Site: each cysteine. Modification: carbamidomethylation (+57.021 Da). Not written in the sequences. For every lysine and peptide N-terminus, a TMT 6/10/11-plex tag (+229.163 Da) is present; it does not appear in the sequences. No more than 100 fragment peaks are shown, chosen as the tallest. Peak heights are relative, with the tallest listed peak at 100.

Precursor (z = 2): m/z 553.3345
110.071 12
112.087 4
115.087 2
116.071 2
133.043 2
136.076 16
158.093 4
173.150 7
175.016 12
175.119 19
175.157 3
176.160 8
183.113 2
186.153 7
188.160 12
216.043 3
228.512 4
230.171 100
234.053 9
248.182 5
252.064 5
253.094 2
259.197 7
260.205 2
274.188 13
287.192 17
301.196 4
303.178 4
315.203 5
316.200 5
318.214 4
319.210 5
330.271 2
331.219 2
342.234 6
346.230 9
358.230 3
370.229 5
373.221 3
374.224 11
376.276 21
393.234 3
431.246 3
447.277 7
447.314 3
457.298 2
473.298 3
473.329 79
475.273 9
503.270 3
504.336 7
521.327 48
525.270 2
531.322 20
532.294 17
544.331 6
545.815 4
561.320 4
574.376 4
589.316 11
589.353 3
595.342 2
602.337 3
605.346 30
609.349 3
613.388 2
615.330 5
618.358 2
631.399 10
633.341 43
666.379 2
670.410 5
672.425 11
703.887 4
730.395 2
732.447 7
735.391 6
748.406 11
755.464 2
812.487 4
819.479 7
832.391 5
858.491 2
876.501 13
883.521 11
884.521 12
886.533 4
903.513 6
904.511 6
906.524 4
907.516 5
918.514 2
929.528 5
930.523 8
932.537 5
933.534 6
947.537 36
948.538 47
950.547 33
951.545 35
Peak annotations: 230.171 [tag ion], 259.197 [a1], 287.192 [b1], 316.200 [y4++], 346.230 [a2], 374.224 [b2], 376.276 [y1], 447.277 [a3], 473.329 [y2], 475.273 [b3], 532.294 [b4], 544.331 [prec-H2O++], 574.376 [y3], 605.346 [a5], 613.388 [y4-H2O], 615.330 [b5-H2O], 631.399 [y4], 633.341 [b5], 730.395 [b6], 732.447 [y5], 819.479 [y6]
Ranked matches:
- GSTGTPK	99%
Precursor mass error: -0.0 ppm
Share of listed intensity explained: 39%
Cleavages seen: 6 of 6
Source protein: Long-chain-fatty-acid--CoA ligase 4 (FAA4, P47912)
Protein positions: 272-278
Species: Saccharomyces cerevisiae
Neutral mass: 1104.654 Da
Termini: one end was not made by the enzyme
Order not shown by the fragments: none

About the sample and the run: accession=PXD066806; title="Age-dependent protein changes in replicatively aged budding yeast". Material from Saccharomyces cerevisiae was analysed. The study asks which nuclear proteins change in abundance in the earliest stages of replicative aging in budding yeast. Nuclei from young daughter cells (about 0-2 generations) and moderately aged mother cells (about 6-7 generations) from mini-chemostat aging devices were compared by TMT proteomics, with 5 biological replicates per group multiplexed together. Conditions of this sample: strain: BY4743 (diploid); material: isolated nuclei. The sample was digested using trypsin. The spectra were recorded on Q Exactive.